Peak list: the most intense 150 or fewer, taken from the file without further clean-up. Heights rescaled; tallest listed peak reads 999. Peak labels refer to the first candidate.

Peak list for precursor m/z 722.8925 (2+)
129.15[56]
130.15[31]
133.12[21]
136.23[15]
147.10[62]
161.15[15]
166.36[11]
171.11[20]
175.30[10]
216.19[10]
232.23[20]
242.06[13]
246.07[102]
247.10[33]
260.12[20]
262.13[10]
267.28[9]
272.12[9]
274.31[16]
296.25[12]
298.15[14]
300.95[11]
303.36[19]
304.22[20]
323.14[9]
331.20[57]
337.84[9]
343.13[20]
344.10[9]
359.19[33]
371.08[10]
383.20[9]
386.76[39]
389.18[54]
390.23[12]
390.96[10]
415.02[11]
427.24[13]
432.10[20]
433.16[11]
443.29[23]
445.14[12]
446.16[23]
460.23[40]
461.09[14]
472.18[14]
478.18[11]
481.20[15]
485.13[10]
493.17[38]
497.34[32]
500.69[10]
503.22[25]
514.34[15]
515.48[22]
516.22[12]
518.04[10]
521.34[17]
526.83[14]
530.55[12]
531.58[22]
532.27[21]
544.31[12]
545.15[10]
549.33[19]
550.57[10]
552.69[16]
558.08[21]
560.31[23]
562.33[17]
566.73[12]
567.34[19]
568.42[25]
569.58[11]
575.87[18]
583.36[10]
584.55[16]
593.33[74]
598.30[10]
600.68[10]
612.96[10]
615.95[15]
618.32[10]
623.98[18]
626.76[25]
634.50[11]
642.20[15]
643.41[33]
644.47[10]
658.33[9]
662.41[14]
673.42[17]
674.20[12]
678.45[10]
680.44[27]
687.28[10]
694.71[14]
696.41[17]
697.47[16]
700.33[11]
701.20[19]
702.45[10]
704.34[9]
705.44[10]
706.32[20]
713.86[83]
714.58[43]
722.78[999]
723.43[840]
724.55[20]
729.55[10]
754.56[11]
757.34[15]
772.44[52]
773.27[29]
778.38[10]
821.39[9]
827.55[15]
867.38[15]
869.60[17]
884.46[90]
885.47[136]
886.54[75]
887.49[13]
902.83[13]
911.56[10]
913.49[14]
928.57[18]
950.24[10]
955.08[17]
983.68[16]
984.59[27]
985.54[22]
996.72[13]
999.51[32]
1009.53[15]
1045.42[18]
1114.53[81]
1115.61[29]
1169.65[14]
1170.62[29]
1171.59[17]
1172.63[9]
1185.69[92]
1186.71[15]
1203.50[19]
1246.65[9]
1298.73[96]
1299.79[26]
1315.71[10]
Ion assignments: y1 +K = 147.10; y2 +I = 260.12; y3 +A = 331.20; y4 +D = 446.16; y5 +N = 560.31; y6 +I = 673.42; b6 = 643.41; b7 +E = 772.44; b8 +I = 885.47; b9 +N = 999.51; b10 +D = 1114.53; b11 +A = 1185.69; b11 2+ = 593.33; b12 +I = 1298.73; y8-NH3 = 913.49; b5-H2O = 497.34; a1 = 129.15; prec-H2O 2+ = 713.86; b6 isotope = 644.47; b7 isotope = 773.27; b8 isotope = 886.54; b10 isotope = 1115.61; b11 isotope = 1186.71; b12 isotope = 1299.79
Peptide matches:
  RATSVQEINDAIK - confident, 99%
Backbone bonds with an ion: 7 of 12
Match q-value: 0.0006
Organism: Methylorubrum extorquens
Stretches of unproven order: R1-Q6

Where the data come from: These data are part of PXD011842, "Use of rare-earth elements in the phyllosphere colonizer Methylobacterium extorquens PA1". Organism: Methylorubrum extorquens PA1. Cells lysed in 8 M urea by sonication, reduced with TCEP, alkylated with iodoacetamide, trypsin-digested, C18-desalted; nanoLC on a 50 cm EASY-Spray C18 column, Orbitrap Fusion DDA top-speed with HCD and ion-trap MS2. Recorded for this sample: strain: PA1; material: bacterial cells; setting: in planta (Arabidopsis thaliana phyllosphere). The sample was digested using trypsin. Instrument and fragmentation method: Orbitrap Fusion, HCD. Expect fragment mass errors of up to 0.5 m/z.